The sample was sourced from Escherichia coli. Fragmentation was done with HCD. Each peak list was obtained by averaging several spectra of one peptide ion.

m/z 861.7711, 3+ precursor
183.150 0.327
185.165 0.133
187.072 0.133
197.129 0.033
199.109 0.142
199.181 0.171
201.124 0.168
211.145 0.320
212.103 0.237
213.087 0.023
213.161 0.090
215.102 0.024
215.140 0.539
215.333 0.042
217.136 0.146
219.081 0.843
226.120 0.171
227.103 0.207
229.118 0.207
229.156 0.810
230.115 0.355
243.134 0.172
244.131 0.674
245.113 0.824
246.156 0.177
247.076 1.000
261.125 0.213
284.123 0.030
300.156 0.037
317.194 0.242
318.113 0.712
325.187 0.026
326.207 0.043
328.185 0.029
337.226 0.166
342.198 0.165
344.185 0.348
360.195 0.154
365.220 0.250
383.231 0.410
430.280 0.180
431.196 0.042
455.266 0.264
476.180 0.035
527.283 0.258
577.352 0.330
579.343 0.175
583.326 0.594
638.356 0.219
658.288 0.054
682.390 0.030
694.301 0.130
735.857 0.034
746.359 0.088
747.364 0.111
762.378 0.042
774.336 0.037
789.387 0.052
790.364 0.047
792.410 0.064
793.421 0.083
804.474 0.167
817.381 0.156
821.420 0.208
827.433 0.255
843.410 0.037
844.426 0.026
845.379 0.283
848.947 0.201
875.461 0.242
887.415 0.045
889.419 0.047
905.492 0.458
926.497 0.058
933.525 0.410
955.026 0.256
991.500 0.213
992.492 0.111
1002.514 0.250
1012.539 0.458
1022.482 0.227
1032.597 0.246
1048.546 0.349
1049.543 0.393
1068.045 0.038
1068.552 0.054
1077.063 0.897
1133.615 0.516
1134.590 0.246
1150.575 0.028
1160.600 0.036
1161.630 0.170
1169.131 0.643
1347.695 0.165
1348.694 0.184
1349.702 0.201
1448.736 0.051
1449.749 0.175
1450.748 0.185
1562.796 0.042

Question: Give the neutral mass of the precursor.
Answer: Computed: 2582.291 Da. Method: (m/z − 1.00728) × 3.

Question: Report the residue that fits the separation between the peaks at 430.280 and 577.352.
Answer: The match is phenylalanine (F): gap 147.072, residue mass 147.068.

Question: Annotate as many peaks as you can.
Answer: 246.16 = y2 +AR | 317.19 = y3 +A | 430.28 = y4 +L | 577.35 = y5 +F | 804.47 = y7 +NL | 933.53 = y8 +E | 1048.55 = y9 +D | 1161.63 = y10 +L | 735.86 = y13^2 +TGE[Cation:Na] | 792.41 = y14^2 +I | 848.95 = y15^2 +I | 905.49 = y16^2 +L | 955.03 = y17^2 +V | 1012.54 = y18^2 +D | 1077.06 = y19^2 +E | 1133.62 = y20^2 +L | 1169.13 = y21^2 +A | 247.08 = b2 +DM | 318.11 = b3 +A | 431.20 = b4 +L | 774.34 = b7 +EDV | 887.42 = b8 +L | 1068.05 = y19-H2O^2 | 1068.55 = y19-NH3^2 | 1160.60 = y21-NH3^2 | 219.08 = a2 | 328.19 = internal DVL | 1049.54 = y9 13C

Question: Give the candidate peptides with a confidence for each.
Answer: DMALEDVLIITGELDENLFLAAR and a sodium ion in place of a proton (+21.982 Da), position not fixed by the fragments (99%)

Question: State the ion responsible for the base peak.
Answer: That peak, m/z 247.076, is b2: the first 2 residues (DM), charge 1+.

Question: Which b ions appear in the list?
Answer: b2, b3, b4, b7 and b8.

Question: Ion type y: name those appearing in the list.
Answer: y2, y3, y4, y5, y7, y8, y9, y10, y13, y14, y15, y16, y17, y18, y19, y20 and y21.